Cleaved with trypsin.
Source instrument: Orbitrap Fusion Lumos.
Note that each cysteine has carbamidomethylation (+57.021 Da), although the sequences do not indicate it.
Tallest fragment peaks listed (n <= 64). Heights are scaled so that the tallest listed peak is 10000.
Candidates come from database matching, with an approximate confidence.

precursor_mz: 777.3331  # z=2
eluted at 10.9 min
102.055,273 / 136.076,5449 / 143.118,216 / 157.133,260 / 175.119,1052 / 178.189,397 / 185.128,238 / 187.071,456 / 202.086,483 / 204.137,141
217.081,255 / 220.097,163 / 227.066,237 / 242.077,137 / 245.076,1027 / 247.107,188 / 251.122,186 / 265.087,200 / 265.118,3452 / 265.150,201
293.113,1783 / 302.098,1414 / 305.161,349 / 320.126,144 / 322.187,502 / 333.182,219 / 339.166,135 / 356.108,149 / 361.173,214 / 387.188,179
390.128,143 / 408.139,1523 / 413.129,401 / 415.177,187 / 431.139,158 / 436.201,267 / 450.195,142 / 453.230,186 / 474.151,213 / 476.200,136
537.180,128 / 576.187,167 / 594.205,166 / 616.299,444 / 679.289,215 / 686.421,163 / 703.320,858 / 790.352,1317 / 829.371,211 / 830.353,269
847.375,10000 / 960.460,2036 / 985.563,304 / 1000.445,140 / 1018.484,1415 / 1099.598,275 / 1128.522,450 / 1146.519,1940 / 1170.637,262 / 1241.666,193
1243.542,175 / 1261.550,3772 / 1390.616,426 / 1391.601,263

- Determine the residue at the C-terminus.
  Arginine, R.

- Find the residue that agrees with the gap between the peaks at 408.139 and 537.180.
  The observed gap, 129.041, agrees with the residue mass of glutamate (E), 129.043.

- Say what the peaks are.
  y1+: 175.119
y2+: 322.187
y3+: 453.230
y4+: 616.299
y5+: 703.320
y6+: 790.352
y7+: 847.375
y8+: 960.460
y10+: 1146.519
y11+: 1261.550
b2+: 293.113
b3+: 408.139
b4+: 537.180
b5+: 594.205
y2-NH3+: 305.161
y3-NH3+: 436.201
y7-H2O+: 829.371
y7-NH3+: 830.353
y9-NH3+: 1000.445
y10-H2O+: 1128.522
y11-H2O+: 1243.542
b3-H2O+: 390.128
b5-H2O+: 576.187
a2+: 265.118
int(EG): 187.071
int(ED-CO): 217.081
int(ED-H2O): 227.066
int(ED): 245.076
int(DEG): 302.098
int(EDEG): 431.139
immonium E: 102.055
immonium Y: 136.076

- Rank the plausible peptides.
  * YEDEGIGSSYMFR, probability 0.99